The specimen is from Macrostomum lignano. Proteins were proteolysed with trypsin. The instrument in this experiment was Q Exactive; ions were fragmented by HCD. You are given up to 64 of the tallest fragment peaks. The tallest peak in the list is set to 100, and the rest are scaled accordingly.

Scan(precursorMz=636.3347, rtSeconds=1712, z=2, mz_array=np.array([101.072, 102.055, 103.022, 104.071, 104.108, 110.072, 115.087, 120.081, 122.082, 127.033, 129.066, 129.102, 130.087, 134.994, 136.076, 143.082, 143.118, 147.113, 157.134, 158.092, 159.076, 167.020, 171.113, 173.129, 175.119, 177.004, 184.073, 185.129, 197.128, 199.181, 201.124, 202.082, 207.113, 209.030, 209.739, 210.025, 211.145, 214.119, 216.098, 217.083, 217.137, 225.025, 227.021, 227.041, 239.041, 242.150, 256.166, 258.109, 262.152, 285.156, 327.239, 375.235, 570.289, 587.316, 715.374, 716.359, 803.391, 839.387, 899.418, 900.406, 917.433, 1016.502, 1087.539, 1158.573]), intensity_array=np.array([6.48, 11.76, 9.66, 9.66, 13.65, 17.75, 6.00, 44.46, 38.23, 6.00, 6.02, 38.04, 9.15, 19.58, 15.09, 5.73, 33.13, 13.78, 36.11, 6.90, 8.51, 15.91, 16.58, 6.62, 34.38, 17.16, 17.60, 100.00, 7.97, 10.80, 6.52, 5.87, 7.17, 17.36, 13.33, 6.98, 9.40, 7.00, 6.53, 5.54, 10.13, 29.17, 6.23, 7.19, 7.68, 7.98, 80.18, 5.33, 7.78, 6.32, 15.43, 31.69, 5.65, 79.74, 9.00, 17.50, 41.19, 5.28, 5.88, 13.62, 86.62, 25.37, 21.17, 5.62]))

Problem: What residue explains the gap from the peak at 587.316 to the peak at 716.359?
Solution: The peaks are 129.043 apart, matching glutamate (E) with residue mass 129.043.

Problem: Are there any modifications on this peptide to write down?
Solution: No reportable modification.

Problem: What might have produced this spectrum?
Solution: LAAVNSEPDISR (0.99)

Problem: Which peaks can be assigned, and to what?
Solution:
102.055,imm E
115.087,int. AA-28
143.082,int. AA
143.118,int. AV-28
157.134,a2
158.092,y1-17
171.113,int. AV
173.129,int. IS-28
175.119,y1
184.073,int. NS-18
185.129,b2
201.124,int. IS
202.082,int. NS
214.119,int. VN
217.083,int. SE
242.150,int. AAV
256.166,b3
262.152,y2
285.156,int. AVN
375.235,y3
570.289,y5-17
587.316,y5
716.359,y6
803.391,y7
899.418,y8-18
900.406,y8-17
917.433,y8
1016.502,y9
1087.539,y10
1158.573,y11

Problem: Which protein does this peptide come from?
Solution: NADH dehydrogenase [ubiquinone] 1 alpha subcomplex subunit 5 (BOX15_Mlig014547g1, A0A267DFS9), residues 57 to 68; number of other genes with the same peptide: 2.

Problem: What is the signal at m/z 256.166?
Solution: m/z 256.166 is b3: the first 3 residues (LAA), charge 1+.

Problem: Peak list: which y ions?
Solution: y1, y2, y3, y5, y6, y7, y8, y9, y10 and y11.

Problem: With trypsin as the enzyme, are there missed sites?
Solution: No, none.